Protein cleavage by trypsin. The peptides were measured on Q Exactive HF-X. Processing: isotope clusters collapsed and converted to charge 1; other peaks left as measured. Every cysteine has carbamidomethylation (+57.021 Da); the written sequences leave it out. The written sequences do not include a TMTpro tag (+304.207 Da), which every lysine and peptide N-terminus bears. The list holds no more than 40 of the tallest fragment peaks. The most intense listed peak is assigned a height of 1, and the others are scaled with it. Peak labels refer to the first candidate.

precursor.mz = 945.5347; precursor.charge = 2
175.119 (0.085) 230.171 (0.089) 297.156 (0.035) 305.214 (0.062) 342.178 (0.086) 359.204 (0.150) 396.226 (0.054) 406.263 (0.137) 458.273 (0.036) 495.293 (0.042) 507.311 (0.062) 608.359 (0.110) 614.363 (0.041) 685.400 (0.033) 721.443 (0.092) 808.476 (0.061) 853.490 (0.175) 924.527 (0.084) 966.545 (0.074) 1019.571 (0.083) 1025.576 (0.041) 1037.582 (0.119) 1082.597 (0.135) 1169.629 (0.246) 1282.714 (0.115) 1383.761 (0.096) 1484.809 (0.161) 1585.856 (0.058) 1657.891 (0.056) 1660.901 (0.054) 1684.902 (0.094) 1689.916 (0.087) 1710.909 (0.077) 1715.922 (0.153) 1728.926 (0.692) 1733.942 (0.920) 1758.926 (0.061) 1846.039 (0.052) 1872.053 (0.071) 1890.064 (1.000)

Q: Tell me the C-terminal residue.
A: Arginine, R.

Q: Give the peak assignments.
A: y1 +R at 175.119; y3 +PS at 359.204; y4 +V at 458.273; y6 +GV at 614.363; y7 +A at 685.400; y9 +PA at 853.490; y10 +A at 924.527; y11 +T at 1025.576; y12 +G at 1082.597; y13 +S at 1169.629; y14 +L at 1282.714; y15 +T at 1383.761; y16 +T at 1484.809; b1 +T at 406.263; b2 +T at 507.311; b3 +T at 608.359; b4 +L at 721.443; b5 +S at 808.476; b7 +GT at 966.545; b8 +A at 1037.582; y3-17 at 342.178; b8-18 at 1019.571; precursor at 1890.064; int(PAAG) at 297.156; int(PAAGV) at 396.226; int(PAAGVV) at 495.293; whole tag at 305.214

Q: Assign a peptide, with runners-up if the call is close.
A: TTTLSGTAPAAGVVPSR - confident, 99%

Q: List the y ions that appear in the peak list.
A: y1, y3, y4, y6, y7, y9, y10, y11, y12, y13, y14, y15 and y16.

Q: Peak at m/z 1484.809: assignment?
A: m/z 1484.809, ion y16, the last 16 residues (TTLSGTAPAAGVVPSR), charge 1+.